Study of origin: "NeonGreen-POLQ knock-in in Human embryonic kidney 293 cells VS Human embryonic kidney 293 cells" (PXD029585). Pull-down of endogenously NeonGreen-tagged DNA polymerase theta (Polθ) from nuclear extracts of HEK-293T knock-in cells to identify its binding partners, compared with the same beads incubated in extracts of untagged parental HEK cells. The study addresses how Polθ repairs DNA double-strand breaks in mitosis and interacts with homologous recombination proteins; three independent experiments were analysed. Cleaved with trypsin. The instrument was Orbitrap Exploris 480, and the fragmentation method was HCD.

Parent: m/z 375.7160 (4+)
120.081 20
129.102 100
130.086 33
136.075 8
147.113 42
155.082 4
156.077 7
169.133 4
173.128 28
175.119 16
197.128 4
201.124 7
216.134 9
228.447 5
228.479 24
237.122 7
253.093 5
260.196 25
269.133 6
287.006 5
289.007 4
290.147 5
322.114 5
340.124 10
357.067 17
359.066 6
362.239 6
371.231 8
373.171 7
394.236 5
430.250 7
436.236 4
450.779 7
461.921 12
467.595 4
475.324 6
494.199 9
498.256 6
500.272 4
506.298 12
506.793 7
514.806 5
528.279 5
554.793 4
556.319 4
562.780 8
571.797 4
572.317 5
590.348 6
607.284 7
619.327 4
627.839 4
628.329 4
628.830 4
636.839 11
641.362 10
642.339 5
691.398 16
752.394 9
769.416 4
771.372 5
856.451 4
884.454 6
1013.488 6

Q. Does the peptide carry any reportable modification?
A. No, none to report.

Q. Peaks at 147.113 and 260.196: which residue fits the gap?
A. Spacing 113.083 -> leucine or isoleucine (L/I), residue mass 113.084.

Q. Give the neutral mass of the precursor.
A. The expression (m/z − 1.00728) × 4 evaluates to 1498.835 Da.

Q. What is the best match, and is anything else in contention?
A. VKEDQIRELELK (prob. 0.99)

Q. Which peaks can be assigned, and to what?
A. y1-H2O 129.10 | y1-NH3 130.09 | y1 147.11 | y2 260.20 | y3-H2O 371.23 | internal KED 373.17 | y6++ 394.24 | y7++ 450.78 | y11+++ 467.60 | y8-NH3++ 506.30 | y8++ 514.81 | internal RELE 528.28 | b9++ 556.32 | y9++ 572.32 | y10-H2O++ 627.84 | y10-NH3++ 628.33 | y10-NH3++ M+1 628.83 | y10++ 636.84

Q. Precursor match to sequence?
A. Calculation gives m/z 375.7162, hence an error of -0.4 ppm.

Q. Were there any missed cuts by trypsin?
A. Yes: after K2 and R7 (2 in all).

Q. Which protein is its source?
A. Macoilin (MACO1, Q8N5G2), residues 526 to 537.

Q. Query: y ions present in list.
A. y1, y2, y6, y7, y8, y9, y10 and y11.